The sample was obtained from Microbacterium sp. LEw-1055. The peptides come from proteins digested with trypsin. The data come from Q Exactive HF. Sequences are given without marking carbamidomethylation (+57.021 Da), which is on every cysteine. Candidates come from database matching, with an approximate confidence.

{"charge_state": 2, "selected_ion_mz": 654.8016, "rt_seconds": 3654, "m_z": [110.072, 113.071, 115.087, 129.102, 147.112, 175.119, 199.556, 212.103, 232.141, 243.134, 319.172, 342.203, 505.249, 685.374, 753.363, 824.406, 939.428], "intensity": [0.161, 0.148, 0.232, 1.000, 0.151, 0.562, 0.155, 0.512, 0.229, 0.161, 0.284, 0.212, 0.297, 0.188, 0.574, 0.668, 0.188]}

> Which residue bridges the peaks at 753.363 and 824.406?
Difference 71.043, in line with alanine (A) (residue mass 71.037).

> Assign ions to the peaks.
175.119 (y1 +R) | 232.141 (y2 +G) | 319.172 (y3 +S) | 505.249 (y4 +W) | 753.363 (y6 +TF) | 824.406 (y7 +A) | 939.428 (y8 +D) | 212.103 (int(PN))

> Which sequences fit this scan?
TGPNDATFWSGR (99%)

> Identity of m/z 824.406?
The ion y7 gives the peak at m/z 824.406; it corresponds to the last 7 residues (ATFWSGR), charge 1+.

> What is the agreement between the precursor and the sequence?
Expected m/z 654.8020; deviation -0.6 ppm.

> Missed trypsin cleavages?
The peptide contains none.